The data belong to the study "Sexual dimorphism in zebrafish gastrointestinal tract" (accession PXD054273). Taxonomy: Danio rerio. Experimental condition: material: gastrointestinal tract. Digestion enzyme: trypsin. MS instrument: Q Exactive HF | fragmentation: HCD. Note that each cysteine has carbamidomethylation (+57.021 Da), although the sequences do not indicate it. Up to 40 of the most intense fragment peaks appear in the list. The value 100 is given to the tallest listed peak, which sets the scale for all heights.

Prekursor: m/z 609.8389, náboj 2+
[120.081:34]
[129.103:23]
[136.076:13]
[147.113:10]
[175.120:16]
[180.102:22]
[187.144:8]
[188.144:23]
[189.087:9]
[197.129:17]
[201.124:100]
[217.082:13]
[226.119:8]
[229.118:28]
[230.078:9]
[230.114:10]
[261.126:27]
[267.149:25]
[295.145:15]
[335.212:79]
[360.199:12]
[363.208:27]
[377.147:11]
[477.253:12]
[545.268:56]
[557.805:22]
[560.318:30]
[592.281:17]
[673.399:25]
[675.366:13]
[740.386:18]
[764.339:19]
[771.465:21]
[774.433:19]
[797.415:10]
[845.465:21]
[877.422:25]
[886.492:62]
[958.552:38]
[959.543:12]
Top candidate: LM(+15.99)LAVVQCIR
How sure: 90%
Mods: oxidation on M2; Formula: C52H95N15O14S2; Theoretical neutral mass: 1217.6624 Da; Mass error: +0.7 ppm; Matched intensity: 16%; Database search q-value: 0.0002; Protein match: Annexin (anxa6, A8KBY8); Position in protein: 236-245
Assignments:
[120.081:34] ?
[129.103:23] ?
[136.076:13] ?
[147.113:10] ?
[175.120:16] y1+
[180.102:22] ?
[187.144:8] ?
[188.144:23] ?
[189.087:9] ?
[197.129:17] b2-CH4SO+
[201.124:100] ?
[217.082:13] ?
[226.119:8] ?
[229.118:28] ?
[230.078:9] ?
[230.114:10] ?
[261.126:27] b2+
[267.149:25] ?
[295.145:15] ?
[335.212:79] ?
[360.199:12] ?
[363.208:27] ?
[377.147:11] ?
[477.253:12] ?
[545.268:56] ?
[557.805:22] ?
[560.318:30] ?
[592.281:17] ?
[673.399:25] ?
[675.366:13] y5+
[740.386:18] ?
[764.339:19] ?
[771.465:21] ?
[774.433:19] y6+
[797.415:10] ?
[845.465:21] y7+
[877.422:25] ?
[886.492:62] ?
[958.552:38] y8+
[959.543:12] ?